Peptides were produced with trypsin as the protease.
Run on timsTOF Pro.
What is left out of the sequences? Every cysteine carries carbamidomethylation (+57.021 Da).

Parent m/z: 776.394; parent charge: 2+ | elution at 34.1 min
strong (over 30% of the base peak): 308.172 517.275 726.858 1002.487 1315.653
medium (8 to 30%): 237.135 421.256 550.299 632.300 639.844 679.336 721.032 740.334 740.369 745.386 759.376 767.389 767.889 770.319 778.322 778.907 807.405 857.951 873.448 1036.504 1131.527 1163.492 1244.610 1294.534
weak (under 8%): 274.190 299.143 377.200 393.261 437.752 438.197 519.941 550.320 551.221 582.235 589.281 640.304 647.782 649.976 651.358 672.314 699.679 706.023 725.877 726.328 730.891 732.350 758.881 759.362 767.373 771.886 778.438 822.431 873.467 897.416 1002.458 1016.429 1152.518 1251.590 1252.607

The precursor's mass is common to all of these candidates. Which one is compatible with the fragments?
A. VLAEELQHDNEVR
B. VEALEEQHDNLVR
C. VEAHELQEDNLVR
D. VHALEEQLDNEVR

D - VHALEEQLDNEVR.

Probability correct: 99%
Assigned peaks: 237.135: b2; 274.190: y2; 308.172: b3; 393.261: a4; 421.256: b4; 517.275: y4; 550.299: b5; 632.300: y5; 679.336: b6; 726.858: y12++; 745.386: y6; 767.389: precursor-H2O++; 767.889: precursor-NH3++; 807.405: b7; 873.448: y7; 1002.487: y8; 1131.527: y9; 1244.610: y10; 1315.653: y11